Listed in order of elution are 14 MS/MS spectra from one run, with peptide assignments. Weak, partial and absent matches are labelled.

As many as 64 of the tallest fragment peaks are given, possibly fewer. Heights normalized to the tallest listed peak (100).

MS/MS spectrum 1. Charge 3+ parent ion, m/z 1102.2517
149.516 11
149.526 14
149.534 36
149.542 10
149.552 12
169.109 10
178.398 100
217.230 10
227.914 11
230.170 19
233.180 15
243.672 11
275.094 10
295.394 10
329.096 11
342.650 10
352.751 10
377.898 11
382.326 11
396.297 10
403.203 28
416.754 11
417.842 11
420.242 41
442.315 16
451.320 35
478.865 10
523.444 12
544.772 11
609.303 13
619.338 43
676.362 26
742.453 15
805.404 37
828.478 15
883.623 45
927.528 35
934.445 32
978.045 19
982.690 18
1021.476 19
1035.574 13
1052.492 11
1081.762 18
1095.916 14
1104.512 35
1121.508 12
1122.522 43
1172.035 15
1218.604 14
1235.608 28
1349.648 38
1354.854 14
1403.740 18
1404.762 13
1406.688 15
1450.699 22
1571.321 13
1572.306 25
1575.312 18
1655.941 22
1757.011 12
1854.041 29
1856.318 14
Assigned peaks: 883.623 y2, 1122.522 b8, 619.338 b3, 420.242 b1, 1349.648 b10, 805.404 b5, 1104.512 b8-H2O, 927.528 y12++, 451.320 y1, 934.445 b6, 1854.041 y12, 1235.608 b9, 676.362 b4, 1450.699 b11, 1655.941 y10, 1021.476 b7, 978.045 y13++, 982.690 y3, 1081.762 y4, 442.315 y2++, 742.453 y8++, 828.478 y10++, 1095.916 p-H2O+++, 1354.854 y7
Rank 1: [TMTpro]-DAQGEESTINTPTGDESGEVVK[TMTpro]K[TMTpro] at M+1 - 0.99
Modified residues: a TMTpro tag on the N-terminus, a TMTpro tag on K22 and a TMTpro tag on K23
Protein match: Nucleolar protein 13 (NOP13, P53883)

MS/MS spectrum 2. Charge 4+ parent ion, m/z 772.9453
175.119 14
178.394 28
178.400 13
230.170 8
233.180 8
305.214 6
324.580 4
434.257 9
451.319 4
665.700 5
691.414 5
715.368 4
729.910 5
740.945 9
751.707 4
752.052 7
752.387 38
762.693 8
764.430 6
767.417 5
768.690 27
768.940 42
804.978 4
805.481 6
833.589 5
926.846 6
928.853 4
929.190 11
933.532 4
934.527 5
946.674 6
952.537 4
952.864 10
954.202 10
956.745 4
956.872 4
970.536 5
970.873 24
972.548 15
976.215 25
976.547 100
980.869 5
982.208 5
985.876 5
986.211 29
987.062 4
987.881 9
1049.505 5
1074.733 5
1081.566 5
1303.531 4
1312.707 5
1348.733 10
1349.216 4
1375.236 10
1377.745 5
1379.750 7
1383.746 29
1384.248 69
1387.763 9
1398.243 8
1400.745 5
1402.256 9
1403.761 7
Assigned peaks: -
Rank 1: unassigned

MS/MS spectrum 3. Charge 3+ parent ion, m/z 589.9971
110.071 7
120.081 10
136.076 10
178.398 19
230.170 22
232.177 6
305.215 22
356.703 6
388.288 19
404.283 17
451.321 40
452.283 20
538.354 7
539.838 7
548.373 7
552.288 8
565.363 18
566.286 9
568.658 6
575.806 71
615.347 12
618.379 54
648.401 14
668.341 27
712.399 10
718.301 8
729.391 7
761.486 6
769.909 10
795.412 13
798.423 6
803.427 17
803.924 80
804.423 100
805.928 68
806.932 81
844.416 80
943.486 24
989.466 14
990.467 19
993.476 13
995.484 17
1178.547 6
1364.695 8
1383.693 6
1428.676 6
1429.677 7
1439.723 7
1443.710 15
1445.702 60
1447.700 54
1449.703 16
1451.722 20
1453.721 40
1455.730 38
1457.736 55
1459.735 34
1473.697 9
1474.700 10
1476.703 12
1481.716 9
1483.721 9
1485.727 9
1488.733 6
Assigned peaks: -
Rank 1: unknown

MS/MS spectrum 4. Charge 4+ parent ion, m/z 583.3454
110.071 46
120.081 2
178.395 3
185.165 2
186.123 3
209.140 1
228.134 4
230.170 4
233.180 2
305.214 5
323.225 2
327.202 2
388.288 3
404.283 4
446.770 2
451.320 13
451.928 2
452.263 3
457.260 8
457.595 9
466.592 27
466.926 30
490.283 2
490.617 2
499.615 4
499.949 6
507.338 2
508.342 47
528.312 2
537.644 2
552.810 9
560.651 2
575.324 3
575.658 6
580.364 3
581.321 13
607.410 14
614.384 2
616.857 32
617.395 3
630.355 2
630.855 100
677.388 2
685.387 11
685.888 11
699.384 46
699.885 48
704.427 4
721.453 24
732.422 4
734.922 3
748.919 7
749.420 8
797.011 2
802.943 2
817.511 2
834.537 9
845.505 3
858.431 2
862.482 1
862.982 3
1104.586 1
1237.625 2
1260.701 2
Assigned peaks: 630.855 b9++, 699.885 b10++ 13C, 508.342 y2, 699.384 b10++, 110.071 Imm-H, 466.926 b10+++ 13C, 466.592 b10+++, 721.453 y4, 607.410 y3, 581.321 b8++, 451.320 y1, 552.810 b7++, 834.537 y5, 749.420 b11++ 13C, 748.919 b11++, 499.949 b11+++ 13C, 575.658 b13+++ 13C, 305.214 tag ion, 499.615 b11+++, 404.283 b1, 704.427 y4-NH3, 228.134 internal-IN, 575.324 b13+++, 862.982 b13++ 13C, 446.770 b5++, 1260.701 b9, 120.081 Imm-F, 327.202 internal-VIN, 817.511 y5-NH3, 862.482 b13++
Rank 1: [TMTpro]-VFNARPDGVHVINVGK[TMTpro] - 0.99
Modified residues: a TMTpro tag on the N-terminus and a TMTpro tag on K16

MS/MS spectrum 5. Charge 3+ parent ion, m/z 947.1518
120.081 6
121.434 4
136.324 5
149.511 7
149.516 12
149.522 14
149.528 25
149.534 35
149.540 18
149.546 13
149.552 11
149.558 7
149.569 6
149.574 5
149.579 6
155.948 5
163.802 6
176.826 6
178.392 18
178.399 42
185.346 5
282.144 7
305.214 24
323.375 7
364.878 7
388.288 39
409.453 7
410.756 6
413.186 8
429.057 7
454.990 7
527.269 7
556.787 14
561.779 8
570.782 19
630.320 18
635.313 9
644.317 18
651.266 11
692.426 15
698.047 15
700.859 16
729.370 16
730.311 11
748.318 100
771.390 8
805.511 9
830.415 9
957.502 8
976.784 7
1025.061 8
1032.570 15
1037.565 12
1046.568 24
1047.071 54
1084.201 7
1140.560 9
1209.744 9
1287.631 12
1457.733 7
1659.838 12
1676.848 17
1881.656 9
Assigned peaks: 748.318 y7, 1047.071 b13++ 13C, 1046.568 b13++, 305.214 tag ion, 570.782 b7++, 644.317 b8++, 700.859 b9++, 729.370 b10++, 692.426 internal-GTTK[TMTpro], 1659.838 b12, 1287.631 b8, 1037.565 b13-H2O++, 651.266 y6, 730.311 y7-H2O, 1140.560 b7, 635.313 b8-H2O++, 830.415 b12++, 413.186 internal-PPSM, 561.779 b7-H2O++, 1457.733 b10, 282.144 internal-PPS, 527.269 b6++, 120.081 Imm-F
Rank 1: [TMTpro]-RDSEFNSFLGTTK[TMTpro]PPSMTES - 0.90
Modified residues: a TMTpro tag on the N-terminus and a TMTpro tag on K13
Protein match: Actin-binding protein (ABP1, P15891)

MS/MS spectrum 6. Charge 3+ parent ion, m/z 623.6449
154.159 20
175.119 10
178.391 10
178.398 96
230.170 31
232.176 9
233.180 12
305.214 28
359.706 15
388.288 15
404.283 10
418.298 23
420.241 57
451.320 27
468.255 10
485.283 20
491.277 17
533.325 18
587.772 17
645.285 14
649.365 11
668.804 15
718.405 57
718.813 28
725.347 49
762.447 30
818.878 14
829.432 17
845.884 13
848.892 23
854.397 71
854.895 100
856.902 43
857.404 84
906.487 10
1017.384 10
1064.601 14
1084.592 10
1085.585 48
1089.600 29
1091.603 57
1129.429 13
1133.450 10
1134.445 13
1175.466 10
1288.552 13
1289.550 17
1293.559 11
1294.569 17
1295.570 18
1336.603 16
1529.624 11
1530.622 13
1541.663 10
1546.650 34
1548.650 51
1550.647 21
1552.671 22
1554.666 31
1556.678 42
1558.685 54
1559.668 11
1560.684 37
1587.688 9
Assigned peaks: 420.241 b1, 725.347 y9++, 305.214 tag ion, 451.320 y1, 533.325 b2, 1336.603 y8, 668.804 y8++, 906.487 b5
Rank 1: [TMTpro]-DLPFEMDDEK[TMTpro], carrying a sodium ion in place of a proton (+21.982 Da) at an undetermined site - 0.40

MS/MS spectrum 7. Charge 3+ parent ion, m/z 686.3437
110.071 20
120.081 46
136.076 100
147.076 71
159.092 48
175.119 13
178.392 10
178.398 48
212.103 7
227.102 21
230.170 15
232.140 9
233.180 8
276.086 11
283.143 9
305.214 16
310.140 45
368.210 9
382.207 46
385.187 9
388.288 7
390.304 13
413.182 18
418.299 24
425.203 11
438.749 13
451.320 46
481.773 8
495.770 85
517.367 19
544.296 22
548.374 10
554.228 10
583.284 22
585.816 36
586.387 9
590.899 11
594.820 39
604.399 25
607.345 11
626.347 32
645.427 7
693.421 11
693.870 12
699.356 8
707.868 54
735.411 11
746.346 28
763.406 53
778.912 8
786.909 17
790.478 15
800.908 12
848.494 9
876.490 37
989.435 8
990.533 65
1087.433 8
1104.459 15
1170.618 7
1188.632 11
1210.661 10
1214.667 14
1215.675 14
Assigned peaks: 136.076 Imm-Y, 495.770 b6++, 147.076 y1, 990.533 b6, 707.868 b10++, 763.406 b4, 159.092 Imm-W, 382.207 b4++, 120.081 Imm-F, 310.140 y2, 594.820 b8++, 876.490 b5, 585.816 b8-H2O++, 626.347 b3, 544.296 b7++, 227.102 internal-PE, 110.071 Imm-H, 413.182 internal-PEW, 305.214 tag ion, 438.749 b5++, 800.908 b11++, 1188.632 b8, 425.203 internal-PTPE, 735.411 a4, 848.494 a5, 699.356 b10-NH3++, 212.103 internal-NP, 1170.618 b8-H2O
Rank 1: [TMTpro]-TGYHINPTPEWFYQ - 0.99
Modified residues: a TMTpro tag on the N-terminus
Protein match: 3-hydroxyanthranilate 3,4-dioxygenase (BNA1, P47096)

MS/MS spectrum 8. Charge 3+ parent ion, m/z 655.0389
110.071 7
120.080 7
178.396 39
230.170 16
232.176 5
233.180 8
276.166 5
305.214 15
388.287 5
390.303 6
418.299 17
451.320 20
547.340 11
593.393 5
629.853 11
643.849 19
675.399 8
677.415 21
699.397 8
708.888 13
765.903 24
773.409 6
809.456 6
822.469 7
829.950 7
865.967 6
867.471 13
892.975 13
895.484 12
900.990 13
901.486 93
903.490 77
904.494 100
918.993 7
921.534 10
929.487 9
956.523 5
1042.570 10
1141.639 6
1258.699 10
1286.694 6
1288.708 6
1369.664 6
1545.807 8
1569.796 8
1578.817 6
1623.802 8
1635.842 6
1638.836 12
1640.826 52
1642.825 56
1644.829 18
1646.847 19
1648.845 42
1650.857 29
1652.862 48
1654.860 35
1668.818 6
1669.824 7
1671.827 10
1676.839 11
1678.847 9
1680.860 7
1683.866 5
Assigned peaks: 677.415 y3, 451.320 y1, 418.299 b1, 305.214 tag ion, 708.888 y9++, 547.340 b2, 1042.570 y6, 1258.699 a8, 921.534 b5, 929.487 y5, 675.399 b3, 1545.807 y10, 822.469 b4, 120.080 Imm-F, 1286.694 b8, 390.303 a1, 1288.708 y8, 773.409 y10++, 1141.639 y7
Rank 1: [TMTpro]-IEQFVITEPEK[TMTpro] + a sodium ion in place of a proton (+21.982 Da) (site open) - 0.90
Protein match: Serine--tRNA ligase, cytoplasmic (SES1, P07284)

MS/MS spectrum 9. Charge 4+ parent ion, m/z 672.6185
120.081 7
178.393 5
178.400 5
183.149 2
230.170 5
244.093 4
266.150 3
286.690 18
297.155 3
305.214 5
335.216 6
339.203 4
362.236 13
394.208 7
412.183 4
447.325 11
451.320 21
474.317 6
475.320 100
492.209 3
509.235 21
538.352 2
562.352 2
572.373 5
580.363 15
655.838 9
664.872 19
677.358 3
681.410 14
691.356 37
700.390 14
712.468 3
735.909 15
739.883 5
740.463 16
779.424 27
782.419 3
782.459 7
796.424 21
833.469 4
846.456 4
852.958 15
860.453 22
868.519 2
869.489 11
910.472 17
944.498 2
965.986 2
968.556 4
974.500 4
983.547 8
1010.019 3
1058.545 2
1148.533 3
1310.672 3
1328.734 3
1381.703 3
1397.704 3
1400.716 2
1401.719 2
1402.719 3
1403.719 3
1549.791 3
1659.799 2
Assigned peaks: -
Rank 1: unidentified

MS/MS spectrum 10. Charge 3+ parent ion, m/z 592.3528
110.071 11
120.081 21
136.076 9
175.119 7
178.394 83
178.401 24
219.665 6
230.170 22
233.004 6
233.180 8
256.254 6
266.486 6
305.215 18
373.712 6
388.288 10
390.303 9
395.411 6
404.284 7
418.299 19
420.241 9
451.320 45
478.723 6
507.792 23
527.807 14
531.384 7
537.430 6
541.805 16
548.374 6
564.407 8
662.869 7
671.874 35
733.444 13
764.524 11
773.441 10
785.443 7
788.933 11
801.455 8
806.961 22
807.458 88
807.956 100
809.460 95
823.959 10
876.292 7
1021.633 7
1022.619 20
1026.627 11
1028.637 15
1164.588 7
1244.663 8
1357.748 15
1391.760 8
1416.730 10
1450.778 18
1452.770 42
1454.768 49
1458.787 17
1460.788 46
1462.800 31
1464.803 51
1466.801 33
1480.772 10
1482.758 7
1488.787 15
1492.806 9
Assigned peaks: -
Rank 1: no reliable match

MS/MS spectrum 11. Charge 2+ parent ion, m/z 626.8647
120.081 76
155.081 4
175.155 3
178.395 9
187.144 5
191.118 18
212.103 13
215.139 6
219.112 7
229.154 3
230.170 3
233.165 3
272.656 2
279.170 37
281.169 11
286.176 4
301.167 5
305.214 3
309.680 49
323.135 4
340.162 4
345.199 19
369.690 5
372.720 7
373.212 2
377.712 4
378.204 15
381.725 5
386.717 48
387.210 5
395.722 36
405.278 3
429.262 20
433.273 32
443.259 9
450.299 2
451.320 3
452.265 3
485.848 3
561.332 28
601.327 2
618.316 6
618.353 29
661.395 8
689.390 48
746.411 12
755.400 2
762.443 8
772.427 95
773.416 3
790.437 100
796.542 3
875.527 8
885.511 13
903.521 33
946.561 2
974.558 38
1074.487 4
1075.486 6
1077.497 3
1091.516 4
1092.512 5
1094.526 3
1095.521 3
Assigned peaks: 790.437 b5, 772.427 b5-H2O, 120.081 Imm-F, 689.390 b4, 974.558 b7, 279.170 y2, 903.521 b6, 433.273 b1, 618.353 b3, 561.332 b2, 191.118 internal-AF-CO, 885.511 b6-H2O, 875.527 a6, 661.395 a4, 762.443 a5, 219.112 internal-AF, 215.139 internal-TL, 187.144 internal-TL-CO, 286.176 internal-ATL, 305.214 tag ion, 773.416 b5-NH3, 405.278 a1, 601.327 b3-NH3, 946.561 a7
Rank 1: [TMTpro]-QQGATLAFL - 0.99
Modified residues: a TMTpro tag on the N-terminus
Protein match: Aspartate--tRNA ligase, cytoplasmic (DPS1, P04802)

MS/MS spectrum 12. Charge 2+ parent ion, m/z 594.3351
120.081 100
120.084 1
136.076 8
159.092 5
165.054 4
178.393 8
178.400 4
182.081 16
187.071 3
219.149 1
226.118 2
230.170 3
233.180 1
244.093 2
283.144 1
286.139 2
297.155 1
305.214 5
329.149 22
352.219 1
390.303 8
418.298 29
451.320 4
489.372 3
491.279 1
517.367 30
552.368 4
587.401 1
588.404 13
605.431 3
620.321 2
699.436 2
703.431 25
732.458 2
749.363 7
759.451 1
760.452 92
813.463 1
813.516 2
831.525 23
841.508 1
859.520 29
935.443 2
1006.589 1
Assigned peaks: 120.081 Imm-F, 760.452 b5, 517.367 b2, 418.298 b1, 859.520 b6, 703.431 b4, 831.525 a6, 329.149 y2, 182.081 y1, 588.404 b3, 390.303 a1, 136.076 Imm-Y, 305.214 tag ion, 489.372 a2, 187.071 internal-AD, 244.093 internal-ADG, 732.458 a5, 286.139 internal-VAD, 1006.589 b7, 841.508 b6-H2O
Rank 1: [TMTpro]-LVADGVFY - 0.99
Modified residues: a TMTpro tag on the N-terminus
Protein match: Small ribosomal subunit protein uS3 (RPS3, P05750)

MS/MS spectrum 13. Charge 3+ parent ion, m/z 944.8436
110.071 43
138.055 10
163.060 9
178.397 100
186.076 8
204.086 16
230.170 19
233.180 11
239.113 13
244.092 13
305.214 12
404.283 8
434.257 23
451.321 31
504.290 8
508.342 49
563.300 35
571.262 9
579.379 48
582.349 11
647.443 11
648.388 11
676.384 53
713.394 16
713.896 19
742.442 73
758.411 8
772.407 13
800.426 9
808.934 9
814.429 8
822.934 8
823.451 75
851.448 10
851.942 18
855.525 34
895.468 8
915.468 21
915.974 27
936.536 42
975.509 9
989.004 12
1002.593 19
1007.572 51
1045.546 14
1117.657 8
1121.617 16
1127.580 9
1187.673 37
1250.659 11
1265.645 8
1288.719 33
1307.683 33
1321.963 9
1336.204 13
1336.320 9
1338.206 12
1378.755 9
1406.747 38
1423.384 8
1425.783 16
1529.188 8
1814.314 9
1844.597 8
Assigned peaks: 823.451 b4, 742.442 y4, 676.384 b3, 1007.572 b6, 508.342 y2, 579.379 y3, 110.071 Imm-H, 936.536 b5, 1406.747 b10, 1187.673 y8, 563.300 b2, 855.525 y5, 1288.719 y9, 1307.683 b9, 451.321 y1, 915.974 b14++ 13C, 434.257 b1, 915.468 b14++, 1002.593 y6, 713.896 y10++ 13C, 713.394 y10++, 1425.783 y10, 1121.617 b7, 1045.546 b16++, 239.113 internal-HT, 772.407 b11++, 244.092 internal-NE, 305.214 tag ion, 989.004 b15++, 1250.659 b8, 648.388 a3, 851.448 b13++, 1378.755 a10, 822.934 b12++
Rank 1: [TMTpro]-EEIFIANEGVHTGQFIYAGK[TMTpro] at M+1 - 0.99
Modified residues: a TMTpro tag on the N-terminus and a TMTpro tag on K20
Protein match: Large ribosomal subunit protein uL2B (RPL2B, P0CX46)

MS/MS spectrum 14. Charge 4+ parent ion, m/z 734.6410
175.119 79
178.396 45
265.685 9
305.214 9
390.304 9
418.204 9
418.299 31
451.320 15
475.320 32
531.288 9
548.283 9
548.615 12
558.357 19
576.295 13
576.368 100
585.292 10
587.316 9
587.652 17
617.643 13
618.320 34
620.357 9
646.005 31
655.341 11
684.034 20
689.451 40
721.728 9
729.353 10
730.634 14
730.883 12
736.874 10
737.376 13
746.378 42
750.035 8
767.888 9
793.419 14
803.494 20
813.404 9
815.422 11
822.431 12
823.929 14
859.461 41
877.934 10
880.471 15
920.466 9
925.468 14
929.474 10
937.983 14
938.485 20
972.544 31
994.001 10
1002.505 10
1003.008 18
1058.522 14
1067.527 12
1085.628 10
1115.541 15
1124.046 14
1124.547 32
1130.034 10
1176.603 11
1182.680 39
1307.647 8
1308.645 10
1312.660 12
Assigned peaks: -
Rank 1: no peptide assigned

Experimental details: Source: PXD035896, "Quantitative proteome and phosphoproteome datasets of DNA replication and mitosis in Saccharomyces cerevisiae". Biological source: Saccharomyces cerevisiae. Cells harvested by centrifugation, rinsed with 20% TCA, digested, TMT-labelled and multiplexed; proteome and phosphopeptide-enriched fractions analysed on Orbitrap Fusion Lumos and Orbitrap Eclipse. Sample details: strain: W303; material: cells; genotype: wild type; medium: YEPD (yeast extract, peptone, glucose); method: TMT isobaric labelling. Digestion was done with trypsin. The method of fragmentation was HCD.